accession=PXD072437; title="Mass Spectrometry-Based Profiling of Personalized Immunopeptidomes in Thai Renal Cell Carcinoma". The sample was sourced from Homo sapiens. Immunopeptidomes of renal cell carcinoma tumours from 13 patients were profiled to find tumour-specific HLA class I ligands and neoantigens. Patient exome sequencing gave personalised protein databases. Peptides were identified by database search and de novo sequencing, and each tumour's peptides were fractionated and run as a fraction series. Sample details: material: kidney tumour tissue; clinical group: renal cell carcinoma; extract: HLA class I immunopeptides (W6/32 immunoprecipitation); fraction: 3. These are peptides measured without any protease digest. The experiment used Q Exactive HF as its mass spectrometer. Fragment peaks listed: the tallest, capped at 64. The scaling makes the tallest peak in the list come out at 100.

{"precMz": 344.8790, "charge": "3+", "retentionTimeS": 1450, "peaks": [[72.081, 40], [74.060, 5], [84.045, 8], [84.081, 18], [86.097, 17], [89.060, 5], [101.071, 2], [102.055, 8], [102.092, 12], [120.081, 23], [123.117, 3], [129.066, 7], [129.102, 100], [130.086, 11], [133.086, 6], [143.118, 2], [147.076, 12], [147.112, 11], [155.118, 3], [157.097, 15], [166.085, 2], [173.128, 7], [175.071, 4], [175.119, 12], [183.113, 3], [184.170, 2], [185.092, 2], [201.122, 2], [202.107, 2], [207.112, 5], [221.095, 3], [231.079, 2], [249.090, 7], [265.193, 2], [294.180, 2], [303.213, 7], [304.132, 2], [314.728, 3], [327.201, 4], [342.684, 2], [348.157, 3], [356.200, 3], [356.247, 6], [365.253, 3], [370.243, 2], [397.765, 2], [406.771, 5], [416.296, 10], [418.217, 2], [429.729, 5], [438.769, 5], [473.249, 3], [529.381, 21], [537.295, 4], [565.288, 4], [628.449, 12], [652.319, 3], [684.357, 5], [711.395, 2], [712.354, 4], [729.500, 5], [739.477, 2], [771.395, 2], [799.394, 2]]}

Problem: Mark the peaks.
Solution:
mz,ion
175.119,y1 +R
303.213,y2 +K
416.296,y3 +I
529.381,y4 +L
265.193,y4++
628.449,y5 +V
314.728,y5++
729.500,y6 +T
365.253,y6++
438.769,y7++ +M(+15.99)
157.097,b2 +GV
304.132,b3 +M(+15.99)
356.247,y6-H2O++
406.771,y7-CH4SO++
129.102,a2
173.128,internal TV-CO
183.113,internal TV-H2O
201.122,internal TV
221.095,internal M(+15.99)T-CO
231.079,internal M(+15.99)T-H2O
249.090,internal M(+15.99)T
348.157,internal VM(+15.99)T
72.081,imm. V
74.060,imm. T
84.081,imm. K-NH3
86.097,imm. L/I

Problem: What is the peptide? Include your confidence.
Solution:
1. GVM(+15.99)TVLIKR (confident)

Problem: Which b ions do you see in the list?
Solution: b2 and b3.